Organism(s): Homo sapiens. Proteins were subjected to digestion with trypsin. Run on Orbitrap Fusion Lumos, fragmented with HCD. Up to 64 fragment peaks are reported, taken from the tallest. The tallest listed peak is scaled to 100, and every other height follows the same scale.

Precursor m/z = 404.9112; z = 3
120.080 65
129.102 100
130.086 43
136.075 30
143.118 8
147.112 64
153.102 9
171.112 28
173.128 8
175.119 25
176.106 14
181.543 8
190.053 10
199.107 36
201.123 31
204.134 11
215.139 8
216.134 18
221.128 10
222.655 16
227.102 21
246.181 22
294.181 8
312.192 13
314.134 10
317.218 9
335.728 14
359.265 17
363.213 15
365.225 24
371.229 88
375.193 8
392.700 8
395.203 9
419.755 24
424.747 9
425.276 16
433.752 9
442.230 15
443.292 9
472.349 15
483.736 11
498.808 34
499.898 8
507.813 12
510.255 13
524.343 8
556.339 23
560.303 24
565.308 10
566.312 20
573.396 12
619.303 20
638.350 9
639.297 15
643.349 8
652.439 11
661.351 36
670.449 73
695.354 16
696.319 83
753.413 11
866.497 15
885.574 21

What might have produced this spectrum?
TPESKPTILVK
Match confidence: 99%

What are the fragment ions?
* 129.102 = y1-H2O
* 130.086 = y1-NH3
* 147.112 = y1
* 171.112 = a2
* 199.107 = b2
* 246.181 = y2
* 294.181 = int(PTI-H2O)
* 312.192 = int(PTI)
* 314.134 = int(PES)
* 335.728 = y6²⁺
* 359.265 = y3
* 371.229 = y10³⁺
* 425.276 = int(PTIL)
* 442.230 = int(PESK)
* 443.292 = y8²⁺
* 472.349 = y4
* 498.808 = y9-H2O²⁺
* 507.813 = y9²⁺
* 524.343 = int(PTILV)
* 556.339 = y10²⁺
* 573.396 = y5
* 652.439 = y6-H2O
* 670.449 = y6
* 885.574 = y8